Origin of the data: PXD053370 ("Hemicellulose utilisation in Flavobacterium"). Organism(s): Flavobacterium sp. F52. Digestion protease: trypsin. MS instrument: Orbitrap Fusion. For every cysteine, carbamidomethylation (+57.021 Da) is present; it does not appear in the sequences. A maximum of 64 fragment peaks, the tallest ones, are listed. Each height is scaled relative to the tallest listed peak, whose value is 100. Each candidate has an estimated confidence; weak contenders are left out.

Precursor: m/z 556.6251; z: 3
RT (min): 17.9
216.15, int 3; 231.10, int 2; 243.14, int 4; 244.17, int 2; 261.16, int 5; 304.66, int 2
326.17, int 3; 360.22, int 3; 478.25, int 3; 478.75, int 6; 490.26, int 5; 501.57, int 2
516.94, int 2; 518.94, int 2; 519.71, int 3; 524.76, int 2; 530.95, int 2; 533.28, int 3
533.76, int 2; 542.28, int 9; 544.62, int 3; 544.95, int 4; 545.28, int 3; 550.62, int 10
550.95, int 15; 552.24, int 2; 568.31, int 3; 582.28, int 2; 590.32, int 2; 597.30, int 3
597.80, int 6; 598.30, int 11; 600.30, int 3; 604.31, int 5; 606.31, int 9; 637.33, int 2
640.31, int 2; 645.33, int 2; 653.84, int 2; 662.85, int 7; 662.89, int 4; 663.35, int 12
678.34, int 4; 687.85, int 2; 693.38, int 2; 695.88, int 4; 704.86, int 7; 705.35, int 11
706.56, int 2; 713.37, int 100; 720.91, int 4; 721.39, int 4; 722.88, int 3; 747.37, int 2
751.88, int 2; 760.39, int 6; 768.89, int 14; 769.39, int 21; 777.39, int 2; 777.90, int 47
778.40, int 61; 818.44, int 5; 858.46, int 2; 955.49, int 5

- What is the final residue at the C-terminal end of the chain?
  Lysine, symbol K.

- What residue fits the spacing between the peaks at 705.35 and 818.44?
  The gap is 113.09, which matches leucine or isoleucine (L/I), residue mass 113.08.

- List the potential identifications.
  IETLQQHLTNTQNK
P(correct): 99%
Alternative assignments: none

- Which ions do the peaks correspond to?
  int. ET 231.10 | b2 243.14 | y2 261.16 | b3-H2O 326.17 | y8²⁺ 478.25 | y4 490.26 | y9-H2O²⁺ 533.28 | y9-NH3²⁺ 533.76 | y9²⁺ 542.28 | parent-H2O³⁺ 550.62 | parent-NH3³⁺ 550.95 | b5-NH3 568.31 | y10-H2O²⁺ 597.30 | y10-NH3²⁺ 597.80 | y5 604.31 | y10²⁺ 606.31 | y11-H2O²⁺ 653.84 | y11²⁺ 662.85 | y12-NH3²⁺ 704.86 | y6 705.35 | b6 713.37 | y13-H2O²⁺ 768.89 | y13-NH3²⁺ 769.39 | y13²⁺ 777.90 | y13²⁺ M+1 778.40 | y7 818.44 | y8 955.49